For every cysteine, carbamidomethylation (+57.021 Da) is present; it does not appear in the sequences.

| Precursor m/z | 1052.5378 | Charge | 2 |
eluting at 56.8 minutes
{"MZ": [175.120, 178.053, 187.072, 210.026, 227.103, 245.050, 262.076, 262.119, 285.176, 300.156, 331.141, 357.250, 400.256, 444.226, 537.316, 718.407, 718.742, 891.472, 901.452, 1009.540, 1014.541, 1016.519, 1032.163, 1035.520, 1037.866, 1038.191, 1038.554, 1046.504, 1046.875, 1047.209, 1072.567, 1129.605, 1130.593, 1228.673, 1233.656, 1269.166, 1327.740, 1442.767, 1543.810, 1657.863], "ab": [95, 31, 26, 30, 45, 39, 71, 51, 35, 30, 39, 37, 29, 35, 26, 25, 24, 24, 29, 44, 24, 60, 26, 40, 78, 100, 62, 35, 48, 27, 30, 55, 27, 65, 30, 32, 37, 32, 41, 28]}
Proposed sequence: EGLFNTDVVLGRPYVAQEP
Match confidence: probable
Could also be: none
Modifications: none; Molecular formula: C95H146N24O30; Calculated monoisotopic mass: 2103.0637 Da; Error: -1.2 ppm; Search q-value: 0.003; Organism: Candidatus Nitrospira
Peak assignments: 1016.519 y9, 1129.605 y10, 1228.673 y11, 1327.740 y12, 1442.767 y13, 1543.810 y14, 1657.863 y15, 187.072 b2, 300.156 b3, 227.103 y2-H2O

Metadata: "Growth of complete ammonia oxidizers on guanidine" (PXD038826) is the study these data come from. Species sampled: Candidatus Nitrospira inopinata. Enzyme: trypsin. Fragmentation was carried out by HCD, with Q Exactive HF as the instrument.